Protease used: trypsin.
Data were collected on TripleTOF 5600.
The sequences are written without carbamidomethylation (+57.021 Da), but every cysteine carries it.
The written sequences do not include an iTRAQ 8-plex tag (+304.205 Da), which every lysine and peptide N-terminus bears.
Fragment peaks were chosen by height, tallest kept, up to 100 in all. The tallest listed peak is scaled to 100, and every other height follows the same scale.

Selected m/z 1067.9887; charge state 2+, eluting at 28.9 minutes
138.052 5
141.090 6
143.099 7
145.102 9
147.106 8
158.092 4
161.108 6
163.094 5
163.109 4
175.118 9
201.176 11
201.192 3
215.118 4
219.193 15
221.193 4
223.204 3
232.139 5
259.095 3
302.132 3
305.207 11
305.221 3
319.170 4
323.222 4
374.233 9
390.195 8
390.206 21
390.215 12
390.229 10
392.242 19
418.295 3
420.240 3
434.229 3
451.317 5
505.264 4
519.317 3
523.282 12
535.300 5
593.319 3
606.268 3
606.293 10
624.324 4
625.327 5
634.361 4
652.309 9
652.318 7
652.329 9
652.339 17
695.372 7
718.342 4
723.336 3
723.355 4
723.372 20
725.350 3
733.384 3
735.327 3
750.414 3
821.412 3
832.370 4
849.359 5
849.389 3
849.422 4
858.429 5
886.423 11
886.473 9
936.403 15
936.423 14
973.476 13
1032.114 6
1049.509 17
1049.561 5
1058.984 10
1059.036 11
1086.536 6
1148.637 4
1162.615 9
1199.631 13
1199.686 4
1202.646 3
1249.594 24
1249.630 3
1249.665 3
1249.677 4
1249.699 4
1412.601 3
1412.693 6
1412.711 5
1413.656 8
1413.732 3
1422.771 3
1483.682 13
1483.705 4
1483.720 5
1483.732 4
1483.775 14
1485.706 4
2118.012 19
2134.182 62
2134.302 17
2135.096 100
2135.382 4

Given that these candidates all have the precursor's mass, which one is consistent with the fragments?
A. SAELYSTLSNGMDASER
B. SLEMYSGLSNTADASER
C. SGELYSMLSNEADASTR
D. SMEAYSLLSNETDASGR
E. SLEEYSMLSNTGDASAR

Candidate D: SMEAYSLLSNETDASGR. How many b and y ions does each candidate match? 2 for A, 3 for B, 3 for C, 19 for D and 3 for E.

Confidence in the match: secure
Peak assignments: 1249.594 -> y(12), 390.206 -> y(4), 723.372 -> b(4), 392.242 -> b(1), 936.403 -> y(9), 1199.631 -> b(8), 973.476 -> b(6), 523.282 -> b(2), 886.423 -> b(5), 606.293 -> y(6), 652.329 -> b(3), 175.118 -> y(1), 695.372 -> a(4), 1412.693 -> y(13), 1086.536 -> b(7), 232.139 -> y(2), 849.359 -> y(8), 858.429 -> a(5), 1483.705 -> y(14), 624.324 -> a(3), 158.092 -> y(1)-NH3, 319.170 -> y(3), 215.118 -> y(2)-NH3, 735.327 -> y(7)